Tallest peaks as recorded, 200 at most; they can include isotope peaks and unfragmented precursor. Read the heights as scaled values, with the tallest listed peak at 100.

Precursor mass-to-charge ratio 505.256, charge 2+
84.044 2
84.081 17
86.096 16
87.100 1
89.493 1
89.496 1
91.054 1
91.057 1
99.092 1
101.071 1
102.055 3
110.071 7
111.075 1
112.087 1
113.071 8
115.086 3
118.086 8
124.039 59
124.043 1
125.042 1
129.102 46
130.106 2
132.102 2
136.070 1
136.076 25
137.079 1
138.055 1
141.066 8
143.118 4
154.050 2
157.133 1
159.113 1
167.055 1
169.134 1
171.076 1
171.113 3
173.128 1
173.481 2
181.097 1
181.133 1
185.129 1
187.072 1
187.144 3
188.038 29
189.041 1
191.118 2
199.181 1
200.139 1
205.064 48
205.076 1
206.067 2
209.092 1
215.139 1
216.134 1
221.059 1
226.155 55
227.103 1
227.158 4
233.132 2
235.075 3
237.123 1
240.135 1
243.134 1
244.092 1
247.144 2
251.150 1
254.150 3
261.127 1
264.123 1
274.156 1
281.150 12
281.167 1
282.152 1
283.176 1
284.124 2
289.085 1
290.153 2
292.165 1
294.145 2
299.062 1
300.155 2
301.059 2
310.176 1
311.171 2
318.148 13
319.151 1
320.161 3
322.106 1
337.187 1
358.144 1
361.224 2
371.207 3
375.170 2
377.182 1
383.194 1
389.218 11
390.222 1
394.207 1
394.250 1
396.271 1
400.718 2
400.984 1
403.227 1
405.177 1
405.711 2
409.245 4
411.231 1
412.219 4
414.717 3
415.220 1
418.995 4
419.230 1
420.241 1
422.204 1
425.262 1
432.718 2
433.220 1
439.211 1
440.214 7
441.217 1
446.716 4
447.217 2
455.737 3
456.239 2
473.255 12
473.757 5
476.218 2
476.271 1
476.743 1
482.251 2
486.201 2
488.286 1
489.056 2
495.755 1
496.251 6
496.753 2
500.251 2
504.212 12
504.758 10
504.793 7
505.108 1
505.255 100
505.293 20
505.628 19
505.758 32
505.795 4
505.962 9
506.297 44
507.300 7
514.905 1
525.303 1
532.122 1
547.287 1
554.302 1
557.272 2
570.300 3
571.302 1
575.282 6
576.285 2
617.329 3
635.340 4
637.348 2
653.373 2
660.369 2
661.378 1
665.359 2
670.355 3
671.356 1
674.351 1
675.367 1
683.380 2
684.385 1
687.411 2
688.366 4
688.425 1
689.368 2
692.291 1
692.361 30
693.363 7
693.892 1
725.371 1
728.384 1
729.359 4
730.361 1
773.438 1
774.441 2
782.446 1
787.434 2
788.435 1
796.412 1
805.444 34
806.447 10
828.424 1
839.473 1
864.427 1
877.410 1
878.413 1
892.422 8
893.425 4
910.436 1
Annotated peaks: imm. E-H2O at 84.044; imm. K-NH3 at 84.081; imm. L/I at 86.096; imm. L/I iso1 at 87.100; imm. E at 102.055; y1+ at 118.086; imm. Y at 136.076; imm. Y iso1 at 137.079; b2-CH4SO+ at 141.066; b2+ at 205.064; b2+ iso1 at 206.067; b3-CH4SO+ at 254.150; y2+ at 281.150; y2+ iso1 at 282.152; internal GEP at 284.124; a3+ at 290.153; internal LGE at 300.155; b4-CH4SO+ at 311.171; b3+ at 318.148; b3+ iso1 at 319.151; b4+ at 375.170; internal PKY at 389.218; internal PKY iso1 at 390.222; y7++ at 403.227; y3+ at 409.245; internal GEPK at 412.219; b5-CH4SO+ at 440.214; b5-CH4SO+ iso1 at 441.217; b8++ at 446.716; b8++ iso1 at 447.217; parent-CH4SO++ at 473.255; parent-CH4SO++ iso1 at 473.757; y8++ at 476.743; b5-H2O+ at 486.201; y4-H2O+ at 488.286; parent-H2O++ at 496.251; parent-H2O++ iso1 at 496.753; parent++ at 505.255; parent++ iso1 at 505.758; y5-H2O+ at 617.329; y5+ at 635.340; b7-CH4SO+ at 665.359; y6-H2O+ at 674.351; y6+ at 692.361; y6+ iso1 at 693.363; b7+ at 729.359; b7+ iso1 at 730.361; y7-H2O+ at 787.434; y7-H2O+ iso1 at 788.435; y7+ at 805.444; y7+ iso1 at 806.447; b8-CH4SO+ at 828.424; a8+ at 864.427; b8+ at 892.422; b8+ iso1 at 893.425
Suggested sequence: GM(ox)LGEPKYV
Reliability: very strong
Mods: oxidation on M2 | Formula: C45H72N10O14S | Explained intensity: 48% | Bonds covered: 7 of 8 | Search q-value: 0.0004 | Protein: Myelin regulatory factor (MYRF, Q9Y2G1) | Order not shown by the fragments: E5-P6

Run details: Taxon: Homo sapiens. Conditions of this sample: run type: fraction series; strain: SK-N-MC expressing HLA-A*02:01; material: cells; health: Ewing sarcoma; treatment: interferon gamma; dose: 100 IU/mL; time: 24 h; extract: HLA class I peptides (bb7.2 immunoprecipitation); fraction: 8. Take into account that no protease digestion was applied to these peptides. Recorded with HCD fragmentation (instrument: Orbitrap Fusion).